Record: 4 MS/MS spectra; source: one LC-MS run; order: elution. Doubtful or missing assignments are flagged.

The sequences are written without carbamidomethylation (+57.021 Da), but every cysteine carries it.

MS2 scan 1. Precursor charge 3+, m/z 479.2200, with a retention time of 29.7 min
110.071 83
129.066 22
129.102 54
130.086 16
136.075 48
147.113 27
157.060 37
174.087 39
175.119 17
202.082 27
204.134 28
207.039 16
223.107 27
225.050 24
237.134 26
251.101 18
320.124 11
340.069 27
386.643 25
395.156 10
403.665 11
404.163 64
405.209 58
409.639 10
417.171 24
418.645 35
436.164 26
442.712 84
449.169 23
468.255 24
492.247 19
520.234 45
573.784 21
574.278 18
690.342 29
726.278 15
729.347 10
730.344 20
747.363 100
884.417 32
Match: N(deam)SSYVHGGLDSNGK, probability 0.80; alternatively NSSYVHGGLDSNGK isolated at M+1, probability 0.15
The extra dalton could be deamidation or an isotope peak.
From protein: Ras GTPase-activating protein-binding protein 1 (G3BP1, Q13283)
Location: 37-50
Peak identities (first sequence):
110.071 83 H immonium
129.066 22 ?
129.102 54 y1-H2O
130.086 16 y1-NH3
136.075 48 Y immonium
147.113 27 y1
157.060 37 ?
174.087 39 int. SN-CO
175.119 17 ?
202.082 27 int. SN
204.134 28 y2
207.039 16 ?
223.107 27 int. SY-CO
225.050 24 ?
237.134 26 int. VH
251.101 18 int. SY
320.124 11 ?
340.069 27 ?
386.643 25 ?
395.156 10 ?
403.665 11 ?
404.163 64 ?
405.209 58 y4
409.639 10 ?
417.171 24 ?
418.645 35 ?
436.164 26 ?
442.712 84 y9^2
449.169 23 ?
468.255 24 ?
492.247 19 y10^2
520.234 45 y5
573.784 21 y11^2
574.278 18 ?
690.342 29 y7
726.278 15 ?
729.347 10 y8-H2O
730.344 20 y8-NH3
747.363 100 y8
884.417 32 y9

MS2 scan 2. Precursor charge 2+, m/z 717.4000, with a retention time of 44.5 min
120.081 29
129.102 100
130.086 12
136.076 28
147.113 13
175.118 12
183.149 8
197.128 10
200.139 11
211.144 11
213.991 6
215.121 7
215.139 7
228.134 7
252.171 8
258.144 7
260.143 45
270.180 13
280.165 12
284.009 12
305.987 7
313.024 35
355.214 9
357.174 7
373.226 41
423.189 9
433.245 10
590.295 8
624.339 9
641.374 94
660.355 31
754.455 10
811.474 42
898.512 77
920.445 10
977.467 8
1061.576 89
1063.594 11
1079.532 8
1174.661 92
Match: MKLYSGLPAGLQR, probability 0.99
From protein: Mitochondrial brown fat uncoupling protein 1 (UCP1, P25874)
Location: 72-84
Peak identities:
120.081 29 ?
129.102 100 ?
130.086 12 ?
136.076 28 Y immonium
147.113 13 ?
175.118 12 y1
183.149 8 int. LP-CO
197.128 10 ?
200.139 11 ?
211.144 11 int. LP
213.991 6 ?
215.121 7 ?
215.139 7 ?
228.134 7 ?
252.171 8 ?
258.144 7 int. SGL
260.143 45 b2
270.180 13 ?
280.165 12 ?
284.009 12 ?
305.987 7 ?
313.024 35 ?
355.214 9 b3-H2O
357.174 7 ?
373.226 41 b3
423.189 9 ?
433.245 10 ?
590.295 8 ?
624.339 9 ?
641.374 94 y6
660.355 31 ?
754.455 10 y7
811.474 42 y8
898.512 77 y9
920.445 10 ?
977.467 8 ?
1061.576 89 y10
1063.594 11 ?
1079.532 8 ?
1174.661 92 y11

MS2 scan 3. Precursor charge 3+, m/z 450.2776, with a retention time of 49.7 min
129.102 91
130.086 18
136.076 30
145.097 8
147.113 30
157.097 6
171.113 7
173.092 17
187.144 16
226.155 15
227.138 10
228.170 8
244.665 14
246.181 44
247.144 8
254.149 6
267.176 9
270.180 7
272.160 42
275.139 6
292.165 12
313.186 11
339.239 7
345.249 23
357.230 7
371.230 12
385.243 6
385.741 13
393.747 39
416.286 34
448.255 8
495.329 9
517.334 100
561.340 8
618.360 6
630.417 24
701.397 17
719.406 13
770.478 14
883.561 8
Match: YKGVLGTITAVVK, probability 0.99
From protein: Mitochondrial brown fat uncoupling protein 1 (UCP1, P25874)
Location: 55-67
Peak identities:
129.102 91 y1-H2O
130.086 18 y1-NH3
136.076 30 Y immonium
145.097 8 int. TA-CO
147.113 30 y1
157.097 6 int. GV
171.113 7 int. LG
173.092 17 int. TA
187.144 16 ?
226.155 15 ?
227.138 10 ?
228.170 8 y2-H2O
244.665 14 ?
246.181 44 y2
247.144 8 ?
254.149 6 int. LGT-H2O
267.176 9 ?
270.180 7 int. GVL
272.160 42 int. LGT
275.139 6 b2-NH3
292.165 12 b2
313.186 11 ?
339.239 7 ?
345.249 23 y3
357.230 7 y7-H2O^2
371.230 12 int. VLGT
385.243 6 int. LGTI
385.741 13 y8-H2O^2
393.747 39 ?
416.286 34 y4
448.255 8 b4
495.329 9 ?
517.334 100 y5
561.340 8 b5
618.360 6 b6
630.417 24 y6
701.397 17 b7-H2O
719.406 13 b7
770.478 14 y8-H2O
883.561 8 y9-H2O

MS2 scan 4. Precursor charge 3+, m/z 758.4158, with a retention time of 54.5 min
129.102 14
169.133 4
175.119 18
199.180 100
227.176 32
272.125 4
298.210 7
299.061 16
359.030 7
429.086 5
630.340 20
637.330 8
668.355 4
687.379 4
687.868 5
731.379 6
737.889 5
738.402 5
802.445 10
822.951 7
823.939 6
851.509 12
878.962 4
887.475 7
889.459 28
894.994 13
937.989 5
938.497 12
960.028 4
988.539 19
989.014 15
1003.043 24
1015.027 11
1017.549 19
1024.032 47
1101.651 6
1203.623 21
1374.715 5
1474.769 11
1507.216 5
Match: IIATTEGLTGLWKGTTPNLMR, probability 0.99
From protein: Mitochondrial brown fat uncoupling protein 1 (UCP1, P25874)
Location: 163-183
Peak identities:
129.102 14 ?
169.133 4 ?
175.119 18 y1
199.180 100 a2
227.176 32 b2
272.125 4 ?
298.210 7 b3
299.061 16 ?
359.030 7 ?
429.086 5 ?
630.340 20 y5
637.330 8 ?
668.355 4 b7-H2O
687.379 4 y12^2
687.868 5 ?
731.379 6 y6
737.889 5 y13^2
738.402 5 ?
802.445 10 ?
822.951 7 y15^2
823.939 6 ?
851.509 12 ?
878.962 4 y16-NH3^2
887.475 7 y16^2
889.459 28 y8
894.994 13 ?
937.989 5 y17^2
938.497 12 ?
960.028 4 ?
988.539 19 ?
989.014 15 ?
1003.043 24 ?
1015.027 11 y19-H2O^2
1017.549 19 y9
1024.032 47 y19^2
1101.651 6 ?
1203.623 21 y10
1374.715 5 ?
1474.769 11 y13
1507.216 5 ?

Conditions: In terms of species, the sample is from Homo sapiens. Peptides were generated by digestion with trypsin. Fragmentation was carried out by HCD.